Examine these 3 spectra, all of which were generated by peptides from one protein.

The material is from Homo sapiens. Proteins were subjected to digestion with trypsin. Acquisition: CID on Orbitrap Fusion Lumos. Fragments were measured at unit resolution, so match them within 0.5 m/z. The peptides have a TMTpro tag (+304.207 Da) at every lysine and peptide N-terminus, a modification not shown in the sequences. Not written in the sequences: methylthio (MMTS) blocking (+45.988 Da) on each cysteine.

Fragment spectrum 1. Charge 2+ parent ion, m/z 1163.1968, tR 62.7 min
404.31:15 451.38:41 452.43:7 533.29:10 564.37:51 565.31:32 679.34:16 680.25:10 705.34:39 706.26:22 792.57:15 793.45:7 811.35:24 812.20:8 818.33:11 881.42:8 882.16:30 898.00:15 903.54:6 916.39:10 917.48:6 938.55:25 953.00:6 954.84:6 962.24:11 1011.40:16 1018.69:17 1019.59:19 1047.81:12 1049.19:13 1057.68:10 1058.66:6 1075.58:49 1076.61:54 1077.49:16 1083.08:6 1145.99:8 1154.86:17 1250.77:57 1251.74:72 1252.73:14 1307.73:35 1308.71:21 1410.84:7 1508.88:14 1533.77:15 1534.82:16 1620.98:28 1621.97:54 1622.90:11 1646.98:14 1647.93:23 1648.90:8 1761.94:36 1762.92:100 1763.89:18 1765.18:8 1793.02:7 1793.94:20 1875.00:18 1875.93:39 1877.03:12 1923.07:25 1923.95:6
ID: VEGDLKGPEIDIK
Posterior probability: 99%
Alternative assignments: none close
Interpreted peaks:
mz,ion
1250.77,b6
564.37,y2
1075.58,y7
451.38,y1
705.34,b4
1761.94,b11
1307.73,b7
1620.98,y9
706.26,b4 13C
1308.71,b7 13C
1875.00,b12
1018.69,y6
1534.82,b9 13C
679.34,y3
792.57,y4
1533.77,b9
404.31,b1
1646.98,b10
818.33,b5
1057.68,y7-H2O
533.29,b2
881.42,b11²⁺
452.43,y1 13C
1793.02,y11
793.45,y4 13C
903.54,y5-H2O

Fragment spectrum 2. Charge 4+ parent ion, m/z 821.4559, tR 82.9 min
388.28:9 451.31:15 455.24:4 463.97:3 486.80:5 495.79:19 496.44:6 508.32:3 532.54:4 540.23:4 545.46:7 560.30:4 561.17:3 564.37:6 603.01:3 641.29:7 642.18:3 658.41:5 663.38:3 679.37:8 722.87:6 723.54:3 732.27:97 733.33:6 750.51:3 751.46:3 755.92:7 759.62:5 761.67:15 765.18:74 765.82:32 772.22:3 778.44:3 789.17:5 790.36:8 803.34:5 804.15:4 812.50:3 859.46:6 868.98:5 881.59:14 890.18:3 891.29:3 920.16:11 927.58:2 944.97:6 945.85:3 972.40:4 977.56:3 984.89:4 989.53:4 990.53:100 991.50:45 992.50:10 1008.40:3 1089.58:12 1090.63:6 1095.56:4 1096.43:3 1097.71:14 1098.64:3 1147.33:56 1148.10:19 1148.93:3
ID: GDVDVSLPEVEGEMKVPDVDIK
Posterior probability: 99%
Alternative assignments: none close
Interpreted peaks:
mz,ion
990.53,y6 or b7
765.18,y15³⁺
1147.33,y15²⁺ or b16²⁺
495.79,y6²⁺ or b7²⁺
761.67,y8²⁺
451.31,y1
881.59,b14²⁺
1097.71,b15²⁺
1089.58,y7
920.16,y11²⁺
679.37,y3
790.36,b5
722.87,b11²⁺
564.37,y2
1090.63,y7 13C
778.44,y4

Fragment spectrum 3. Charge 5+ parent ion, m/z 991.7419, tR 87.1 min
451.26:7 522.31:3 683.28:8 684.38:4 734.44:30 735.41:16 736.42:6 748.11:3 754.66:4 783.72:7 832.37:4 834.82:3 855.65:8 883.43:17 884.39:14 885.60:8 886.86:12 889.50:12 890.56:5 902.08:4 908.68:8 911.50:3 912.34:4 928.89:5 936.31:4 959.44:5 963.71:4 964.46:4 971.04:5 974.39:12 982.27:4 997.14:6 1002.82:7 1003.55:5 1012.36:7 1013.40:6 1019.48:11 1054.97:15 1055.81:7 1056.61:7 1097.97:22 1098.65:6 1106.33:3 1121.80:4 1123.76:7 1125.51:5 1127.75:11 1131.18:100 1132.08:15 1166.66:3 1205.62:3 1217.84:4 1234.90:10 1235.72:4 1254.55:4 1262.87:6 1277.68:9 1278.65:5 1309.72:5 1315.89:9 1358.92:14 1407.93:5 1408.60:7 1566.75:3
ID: VKGDVDVSVPKLEGDLTGPSVGVEVPDVELECPDAK
Posterior probability: 98%
Alternative assignments: none close
Interpreted peaks:
mz,ion
734.44,y4
1097.97,b24³⁺
883.43,y5
735.41,y4 13C
1054.97,b23³⁺
1019.48,b11²⁺
1277.68,b29³⁺ or y31-H2O³⁺
451.26,y1
1012.36,y6
1013.40,y6 13C
1125.51,y7
1254.55,y8
522.31,y2

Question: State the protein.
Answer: Neuroblast differentiation-associated protein AHNAK (AHNAK, Q09666).